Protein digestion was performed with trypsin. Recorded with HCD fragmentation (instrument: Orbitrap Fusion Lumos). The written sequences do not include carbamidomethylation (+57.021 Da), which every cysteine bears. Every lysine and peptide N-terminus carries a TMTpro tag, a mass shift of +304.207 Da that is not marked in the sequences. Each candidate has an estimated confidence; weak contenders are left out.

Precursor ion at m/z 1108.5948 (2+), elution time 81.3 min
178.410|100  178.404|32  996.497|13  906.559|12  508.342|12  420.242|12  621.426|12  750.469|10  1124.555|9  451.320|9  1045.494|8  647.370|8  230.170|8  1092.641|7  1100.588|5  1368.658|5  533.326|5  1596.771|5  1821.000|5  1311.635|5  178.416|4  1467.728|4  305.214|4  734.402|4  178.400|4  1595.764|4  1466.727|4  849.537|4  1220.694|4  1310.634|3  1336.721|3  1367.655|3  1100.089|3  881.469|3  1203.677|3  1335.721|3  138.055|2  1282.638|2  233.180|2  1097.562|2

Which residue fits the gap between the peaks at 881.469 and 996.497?
The distance between the peaks is 115.028, which fits the residue mass of aspartate (D), 115.027.

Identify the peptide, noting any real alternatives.
DINSFDQWGVELGK (0.99)

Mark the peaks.
996.497 = b6, 906.559 = y6, 508.342 = y2, 420.242 = b1, 621.426 = y3, 750.469 = y4, 1124.555 = b7, 451.320 = y1, 647.370 = b3, 1092.641 = y7, 1100.588 = p-17^2 isotope, 1368.658 = b9 isotope, 533.326 = b2, 1596.771 = b11 isotope, 1311.635 = b8 isotope, 1467.728 = b10 isotope, 305.214 = cleaved tag, 734.402 = b4, 1595.764 = b11, 1466.727 = b10, 849.537 = y5, 1220.694 = y8, 1310.634 = b8, 1336.721 = y9 isotope, 1367.655 = b9, 1100.089 = p-17^2, 881.469 = b5, 1203.677 = y8-17, 1335.721 = y9, 1282.638 = a8

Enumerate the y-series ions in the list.
y1, y2, y3, y4, y5, y6, y7, y8 and y9.

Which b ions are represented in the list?
b1, b2, b3, b4, b5, b6, b7, b8, b9, b10 and b11.

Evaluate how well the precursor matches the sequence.
Referenced to the computed m/z of 1108.5958, the error is -0.9 ppm.

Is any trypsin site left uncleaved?
None present.